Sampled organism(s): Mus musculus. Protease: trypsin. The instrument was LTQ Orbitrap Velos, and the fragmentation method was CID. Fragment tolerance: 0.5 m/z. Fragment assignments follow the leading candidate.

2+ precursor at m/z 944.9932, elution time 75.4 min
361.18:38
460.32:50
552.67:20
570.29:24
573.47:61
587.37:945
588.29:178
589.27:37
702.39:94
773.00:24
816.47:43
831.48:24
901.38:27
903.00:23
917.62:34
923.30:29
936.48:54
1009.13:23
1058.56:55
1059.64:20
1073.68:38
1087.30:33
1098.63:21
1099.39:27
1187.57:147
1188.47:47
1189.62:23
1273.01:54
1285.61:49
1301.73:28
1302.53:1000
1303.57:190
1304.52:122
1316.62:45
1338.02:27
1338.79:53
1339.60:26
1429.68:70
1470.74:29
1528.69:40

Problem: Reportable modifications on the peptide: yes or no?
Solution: Yes (a TMT 6/10/11-plex tag on the N-terminus).

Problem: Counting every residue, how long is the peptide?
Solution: 14 residues.

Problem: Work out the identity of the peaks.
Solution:
587.37 y5
831.48 y7 +ED
1316.62 y11
1429.68 y12 +I
1528.69 y13 +V
361.18 b1 +[TMT6plex]-M
460.32 b2 +V
573.47 b3 +I
816.47 b5 +EN
1058.56 b7 +EL
1302.53 b9 +ED
1470.74 b11 +PA
570.29 y5-NH3
1285.61 b9-NH3
917.62 a6
702.39 y6 or b4
1187.57 y10 or b8
588.29 y5 iso1
1059.64 b7 iso1
1303.57 b9 iso1

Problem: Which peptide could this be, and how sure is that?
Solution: [TMT6plex]-MVIENELEDPAIMR (0.99)